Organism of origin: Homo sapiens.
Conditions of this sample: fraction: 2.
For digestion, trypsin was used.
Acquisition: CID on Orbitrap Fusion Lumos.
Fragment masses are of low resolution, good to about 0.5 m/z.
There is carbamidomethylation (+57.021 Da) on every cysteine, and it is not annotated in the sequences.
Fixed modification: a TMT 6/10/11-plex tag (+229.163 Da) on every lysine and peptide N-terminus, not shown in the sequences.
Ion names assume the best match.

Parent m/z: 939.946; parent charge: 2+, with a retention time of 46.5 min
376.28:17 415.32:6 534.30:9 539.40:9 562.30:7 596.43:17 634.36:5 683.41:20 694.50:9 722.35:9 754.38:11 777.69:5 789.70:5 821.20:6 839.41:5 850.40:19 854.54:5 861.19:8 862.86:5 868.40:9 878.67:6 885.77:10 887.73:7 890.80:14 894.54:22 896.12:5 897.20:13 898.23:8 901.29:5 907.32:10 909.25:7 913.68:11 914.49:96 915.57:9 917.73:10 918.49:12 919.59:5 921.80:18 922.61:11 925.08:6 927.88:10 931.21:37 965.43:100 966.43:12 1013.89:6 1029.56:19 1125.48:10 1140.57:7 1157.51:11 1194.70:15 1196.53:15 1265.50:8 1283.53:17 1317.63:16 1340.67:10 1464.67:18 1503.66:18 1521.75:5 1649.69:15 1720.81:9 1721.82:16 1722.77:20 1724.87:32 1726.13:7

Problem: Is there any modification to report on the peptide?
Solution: The answer is no.

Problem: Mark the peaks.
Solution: {"376.28": "y1+", "415.32": "b2+", "534.30": "a3+", "539.40": "y2+", "562.30": "b3+", "596.43": "y3+", "683.41": "y4+", "722.35": "b4+", "754.38": "y5+", "850.40": "b5+", "914.49": "y6+", "915.57": "y6+ 13C", "931.21": "parent-H2O++", "965.43": "b6+", "966.43": "b6+ 13C", "1029.56": "y7+", "1125.48": "b7+", "1140.57": "y8-NH3+", "1157.51": "y8+", "1196.53": "b8+", "1265.50": "b9-H2O+", "1283.53": "b9+", "1317.63": "y9+", "1340.67": "b10+", "1464.67": "y10+", "1503.66": "b11+"}

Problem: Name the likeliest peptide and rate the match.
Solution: GQFCQDCASGYK
Conf.: near certain, 99%

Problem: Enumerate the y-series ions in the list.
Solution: y1, y2, y3, y4, y5, y6, y7, y8, y9 and y10.

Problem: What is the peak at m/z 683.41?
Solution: m/z 683.41 corresponds to y4+, i.e. the last 4 residues (SGYK), charge 1+.

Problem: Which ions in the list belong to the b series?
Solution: b2, b3, b4, b5, b6, b7, b8, b9, b10 and b11.